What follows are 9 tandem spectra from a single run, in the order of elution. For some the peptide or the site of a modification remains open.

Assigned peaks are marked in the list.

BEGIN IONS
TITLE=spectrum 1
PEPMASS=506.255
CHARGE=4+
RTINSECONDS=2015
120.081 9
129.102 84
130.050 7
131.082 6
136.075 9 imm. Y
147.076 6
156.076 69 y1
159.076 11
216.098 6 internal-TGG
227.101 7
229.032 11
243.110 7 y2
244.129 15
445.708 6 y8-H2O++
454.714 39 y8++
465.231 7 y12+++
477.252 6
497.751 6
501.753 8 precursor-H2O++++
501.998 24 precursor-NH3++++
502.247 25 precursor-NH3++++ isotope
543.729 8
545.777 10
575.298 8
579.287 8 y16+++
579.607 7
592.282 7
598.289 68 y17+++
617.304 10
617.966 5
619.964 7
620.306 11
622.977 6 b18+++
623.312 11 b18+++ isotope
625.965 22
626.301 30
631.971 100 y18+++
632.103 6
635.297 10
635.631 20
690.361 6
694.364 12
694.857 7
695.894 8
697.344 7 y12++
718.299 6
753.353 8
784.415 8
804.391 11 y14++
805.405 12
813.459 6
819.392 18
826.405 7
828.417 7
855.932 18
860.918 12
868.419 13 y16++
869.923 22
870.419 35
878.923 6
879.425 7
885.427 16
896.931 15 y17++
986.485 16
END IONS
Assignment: KTGGAVDRLTDTSRYTGSH
How sure: 90%
Elemental formula: C83H136N28O31; Bond coverage: 8 of 18; Species: Homo sapiens; Neutral mass: 2020.991 Da

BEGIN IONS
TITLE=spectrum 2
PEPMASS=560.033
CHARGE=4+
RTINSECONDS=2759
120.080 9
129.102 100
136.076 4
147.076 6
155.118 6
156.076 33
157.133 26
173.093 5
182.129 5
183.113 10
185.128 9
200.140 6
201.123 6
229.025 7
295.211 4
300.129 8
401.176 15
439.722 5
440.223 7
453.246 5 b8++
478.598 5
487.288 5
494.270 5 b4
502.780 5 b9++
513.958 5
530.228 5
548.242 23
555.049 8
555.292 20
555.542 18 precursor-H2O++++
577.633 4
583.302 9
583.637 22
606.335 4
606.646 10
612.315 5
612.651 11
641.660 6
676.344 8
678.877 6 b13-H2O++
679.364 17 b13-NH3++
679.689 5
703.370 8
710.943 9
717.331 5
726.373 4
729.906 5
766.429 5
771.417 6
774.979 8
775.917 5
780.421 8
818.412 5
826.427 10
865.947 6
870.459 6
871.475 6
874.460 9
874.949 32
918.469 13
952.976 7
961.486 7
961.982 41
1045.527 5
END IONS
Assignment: KDHLPVSQVVVGDTDRQGSEA
How sure: 60%
Neutral mass: 2236.103 Da
Looks chimeric with: KAISSPTVSRLTDTTKFTGSH (4+, m/z 559.30): 156.076 -> y1, 200.140 -> b2, 300.129 -> y3, 401.176 -> y4, 487.288 -> b5, 676.344 -> y6

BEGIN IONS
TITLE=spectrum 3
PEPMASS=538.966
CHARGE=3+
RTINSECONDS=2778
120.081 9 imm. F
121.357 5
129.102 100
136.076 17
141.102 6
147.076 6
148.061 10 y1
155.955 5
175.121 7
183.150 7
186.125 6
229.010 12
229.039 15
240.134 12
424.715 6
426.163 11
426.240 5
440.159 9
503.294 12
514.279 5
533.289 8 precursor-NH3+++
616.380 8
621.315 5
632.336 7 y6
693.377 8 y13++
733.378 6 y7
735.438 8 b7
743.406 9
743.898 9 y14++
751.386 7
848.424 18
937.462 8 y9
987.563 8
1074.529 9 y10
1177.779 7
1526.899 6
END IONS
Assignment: KTVIVHGFTLGEKGE
How sure: 99%
Elemental formula: C73H119N19O22; Bond coverage: 8 of 14; Species: Homo sapiens; Neutral mass: 1613.876 Da

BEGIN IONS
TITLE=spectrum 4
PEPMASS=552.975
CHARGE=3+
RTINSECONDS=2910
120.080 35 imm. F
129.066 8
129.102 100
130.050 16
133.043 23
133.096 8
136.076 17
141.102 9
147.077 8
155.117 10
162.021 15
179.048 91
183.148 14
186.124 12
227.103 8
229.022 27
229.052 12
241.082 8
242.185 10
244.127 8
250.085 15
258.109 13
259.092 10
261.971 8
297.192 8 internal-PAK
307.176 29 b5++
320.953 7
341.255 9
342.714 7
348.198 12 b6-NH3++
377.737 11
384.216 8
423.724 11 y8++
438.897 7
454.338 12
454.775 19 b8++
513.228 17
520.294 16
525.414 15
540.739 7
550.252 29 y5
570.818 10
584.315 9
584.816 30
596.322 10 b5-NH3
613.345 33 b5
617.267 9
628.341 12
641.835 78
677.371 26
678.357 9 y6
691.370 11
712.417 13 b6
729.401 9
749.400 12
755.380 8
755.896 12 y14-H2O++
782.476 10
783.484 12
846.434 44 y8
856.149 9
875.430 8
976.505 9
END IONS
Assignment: KTFVHVVPAKPEGTF
How sure: 90%
Elemental formula: C79H121N19O20; Bond coverage: 6 of 14; Species: Homo sapiens; Neutral mass: 1655.903 Da

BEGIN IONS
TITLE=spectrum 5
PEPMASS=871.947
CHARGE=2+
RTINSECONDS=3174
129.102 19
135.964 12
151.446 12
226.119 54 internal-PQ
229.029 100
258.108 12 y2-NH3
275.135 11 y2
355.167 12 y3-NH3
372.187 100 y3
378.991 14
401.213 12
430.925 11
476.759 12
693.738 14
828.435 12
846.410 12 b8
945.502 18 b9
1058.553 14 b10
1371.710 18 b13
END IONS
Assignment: KLSSTEEAVLNQAPQQ
How sure: 90%
Elemental formula: C73H123N21O28; Bond coverage: 5 of 15; Species: Homo sapiens; Neutral mass: 1741.879 Da

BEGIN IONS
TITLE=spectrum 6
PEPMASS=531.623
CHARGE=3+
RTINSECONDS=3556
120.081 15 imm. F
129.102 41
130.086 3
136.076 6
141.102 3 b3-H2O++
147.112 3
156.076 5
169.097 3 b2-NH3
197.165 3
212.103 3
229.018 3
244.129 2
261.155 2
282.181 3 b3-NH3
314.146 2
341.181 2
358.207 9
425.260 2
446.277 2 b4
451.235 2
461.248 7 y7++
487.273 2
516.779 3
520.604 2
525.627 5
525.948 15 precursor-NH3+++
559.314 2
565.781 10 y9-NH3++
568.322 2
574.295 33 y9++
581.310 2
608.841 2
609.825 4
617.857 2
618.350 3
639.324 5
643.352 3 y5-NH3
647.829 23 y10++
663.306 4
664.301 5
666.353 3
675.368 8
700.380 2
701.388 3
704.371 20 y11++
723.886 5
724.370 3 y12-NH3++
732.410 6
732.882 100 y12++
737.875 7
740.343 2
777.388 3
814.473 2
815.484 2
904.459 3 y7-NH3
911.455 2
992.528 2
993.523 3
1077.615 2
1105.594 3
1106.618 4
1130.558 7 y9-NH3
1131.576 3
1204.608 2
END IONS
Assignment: KGLFPENFTRRLD
How sure: 90%
Elemental formula: C72H113N21O20; Bond coverage: 5 of 12; Species: Homo sapiens; Neutral mass: 1591.847 Da

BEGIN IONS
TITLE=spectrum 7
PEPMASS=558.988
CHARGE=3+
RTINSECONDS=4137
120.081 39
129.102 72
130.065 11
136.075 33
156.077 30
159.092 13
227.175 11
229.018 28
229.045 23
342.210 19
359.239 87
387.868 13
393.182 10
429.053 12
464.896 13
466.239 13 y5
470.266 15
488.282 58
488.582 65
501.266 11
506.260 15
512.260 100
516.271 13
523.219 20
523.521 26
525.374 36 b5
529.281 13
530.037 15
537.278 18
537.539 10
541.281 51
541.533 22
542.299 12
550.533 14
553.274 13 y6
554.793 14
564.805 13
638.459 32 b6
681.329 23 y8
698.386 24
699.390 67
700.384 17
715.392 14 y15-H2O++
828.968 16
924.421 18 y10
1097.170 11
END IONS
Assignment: KVALLLLDQGASPHAAA
How sure: 90%
Elemental formula: C75H127N21O22; Bond coverage: 6 of 16; Species: Homo sapiens; Neutral mass: 1673.942 Da

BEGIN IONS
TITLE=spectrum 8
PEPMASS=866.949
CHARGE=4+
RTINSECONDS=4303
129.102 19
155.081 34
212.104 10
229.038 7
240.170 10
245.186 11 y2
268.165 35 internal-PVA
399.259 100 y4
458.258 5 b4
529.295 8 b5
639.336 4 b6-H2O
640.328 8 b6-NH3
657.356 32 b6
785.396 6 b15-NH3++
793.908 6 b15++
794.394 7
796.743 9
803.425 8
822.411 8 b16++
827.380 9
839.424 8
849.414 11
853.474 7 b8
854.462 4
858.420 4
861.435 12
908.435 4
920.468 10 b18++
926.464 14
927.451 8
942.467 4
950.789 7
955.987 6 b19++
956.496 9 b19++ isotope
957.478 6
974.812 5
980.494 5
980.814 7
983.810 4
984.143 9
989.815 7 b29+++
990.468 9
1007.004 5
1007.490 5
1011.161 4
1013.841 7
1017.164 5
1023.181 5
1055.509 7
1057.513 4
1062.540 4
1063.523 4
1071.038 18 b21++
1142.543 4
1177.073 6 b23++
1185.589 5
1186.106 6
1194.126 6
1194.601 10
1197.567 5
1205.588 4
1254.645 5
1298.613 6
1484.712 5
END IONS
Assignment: KESLAQPVSDSSKTQGPVATEPDKDQGSVVPGLL
How sure: 90%
Elemental formula: C148H246N40O55; Bond coverage: 13 of 33; Species: Homo sapiens; Neutral mass: 3463.767 Da

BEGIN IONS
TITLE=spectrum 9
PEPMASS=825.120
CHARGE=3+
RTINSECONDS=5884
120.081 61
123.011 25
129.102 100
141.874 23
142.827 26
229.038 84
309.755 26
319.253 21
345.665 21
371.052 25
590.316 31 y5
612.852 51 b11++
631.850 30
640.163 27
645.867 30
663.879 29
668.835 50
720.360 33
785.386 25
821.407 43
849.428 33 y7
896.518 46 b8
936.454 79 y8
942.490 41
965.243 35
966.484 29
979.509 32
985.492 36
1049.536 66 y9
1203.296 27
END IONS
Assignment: KLQNLDALTNLTVLSMQSNRLT
How sure: 90%
Elemental formula: C105H185N31O35S; Bond coverage: 6 of 21; Species: Homo sapiens; Neutral mass: 2472.338 Da

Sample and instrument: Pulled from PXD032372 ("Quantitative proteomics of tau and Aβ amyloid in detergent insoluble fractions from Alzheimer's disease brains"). The origin of the sample is Homo sapiens. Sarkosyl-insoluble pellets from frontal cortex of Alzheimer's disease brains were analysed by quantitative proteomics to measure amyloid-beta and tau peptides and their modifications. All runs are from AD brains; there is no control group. Conditions of this sample: material: frontal cortex; clinical group: Alzheimer's disease. Cleavage enzyme: Lys-N. Fragment spectra were generated by HCD and measured on Orbitrap Eclipse.